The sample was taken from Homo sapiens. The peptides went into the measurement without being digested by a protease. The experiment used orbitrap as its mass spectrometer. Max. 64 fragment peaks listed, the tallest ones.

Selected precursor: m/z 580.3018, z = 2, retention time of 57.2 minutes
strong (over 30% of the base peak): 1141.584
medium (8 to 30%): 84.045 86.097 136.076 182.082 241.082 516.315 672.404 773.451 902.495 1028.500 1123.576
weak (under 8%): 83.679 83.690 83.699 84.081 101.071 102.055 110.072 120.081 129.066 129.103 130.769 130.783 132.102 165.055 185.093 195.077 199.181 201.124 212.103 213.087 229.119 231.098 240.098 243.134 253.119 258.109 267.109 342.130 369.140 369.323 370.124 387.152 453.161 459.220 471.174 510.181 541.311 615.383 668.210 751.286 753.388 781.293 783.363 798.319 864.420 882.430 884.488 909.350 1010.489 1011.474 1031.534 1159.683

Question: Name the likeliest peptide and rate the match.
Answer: QEETGVRVEL - 99%

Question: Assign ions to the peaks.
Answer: immonium E-H2O = 84.05; immonium L/I = 86.10; a1 = 101.07; immonium E = 102.06; y1 = 132.10; internal-VE-CO = 201.12; internal-ET-H2O = 213.09; internal-VE = 229.12; internal-ET = 231.10; b2-H2O = 240.10; b2-NH3 = 241.08; y2-H2O = 243.13; b2 = 258.11; b3-H2O = 369.14; b3-NH3 = 370.12; b3 = 387.15; b4-NH3 = 471.17; y4 = 516.32; y5 = 615.38; y6 = 672.40; y7 = 773.45; b7-NH3 = 783.36; b8-NH3 = 882.43; y8-H2O = 884.49; y8 = 902.50; b9-H2O = 1010.49; b9-NH3 = 1011.47; b9 = 1028.50; y9 = 1031.53

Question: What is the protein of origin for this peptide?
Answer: Serine/threonine-protein kinase WNK1 (WNK1, Q9H4A3), residues 480 to 489.